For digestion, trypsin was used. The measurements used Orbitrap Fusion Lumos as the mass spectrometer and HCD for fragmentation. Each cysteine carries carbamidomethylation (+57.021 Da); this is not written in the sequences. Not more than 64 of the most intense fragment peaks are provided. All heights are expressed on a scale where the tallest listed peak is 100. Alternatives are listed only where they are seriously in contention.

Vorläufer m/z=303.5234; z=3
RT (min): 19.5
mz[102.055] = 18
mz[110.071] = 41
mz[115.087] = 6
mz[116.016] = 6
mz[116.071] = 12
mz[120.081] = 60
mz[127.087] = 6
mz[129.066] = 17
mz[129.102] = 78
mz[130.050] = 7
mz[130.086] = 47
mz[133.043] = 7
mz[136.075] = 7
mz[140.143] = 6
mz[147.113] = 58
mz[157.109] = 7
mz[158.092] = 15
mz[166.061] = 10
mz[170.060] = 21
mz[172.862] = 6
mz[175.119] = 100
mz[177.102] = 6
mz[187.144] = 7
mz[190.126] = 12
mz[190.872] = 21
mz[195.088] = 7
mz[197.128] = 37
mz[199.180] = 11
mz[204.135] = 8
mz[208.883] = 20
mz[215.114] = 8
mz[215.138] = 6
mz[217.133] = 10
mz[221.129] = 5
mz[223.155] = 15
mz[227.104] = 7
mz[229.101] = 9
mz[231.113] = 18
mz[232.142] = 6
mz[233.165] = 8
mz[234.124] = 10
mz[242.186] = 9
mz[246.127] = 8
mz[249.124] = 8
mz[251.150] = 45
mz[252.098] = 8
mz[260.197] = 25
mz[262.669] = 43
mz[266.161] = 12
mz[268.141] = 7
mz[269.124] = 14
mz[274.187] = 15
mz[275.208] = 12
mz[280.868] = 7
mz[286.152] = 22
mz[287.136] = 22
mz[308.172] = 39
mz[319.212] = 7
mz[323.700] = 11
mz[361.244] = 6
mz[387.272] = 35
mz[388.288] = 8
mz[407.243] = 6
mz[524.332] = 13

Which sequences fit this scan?
LHGVELLK
Estimated confidence: near certain

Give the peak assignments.
y1+ 147.113
y2+ 260.197
y3++ 187.144
b2+ 251.150
b3+ 308.172
b4+ 407.243
y1-H2O+ 129.102
y1-NH3+ 130.086
y2-H2O+ 242.186
a2+ 223.155
immonium E 102.055
immonium H 110.071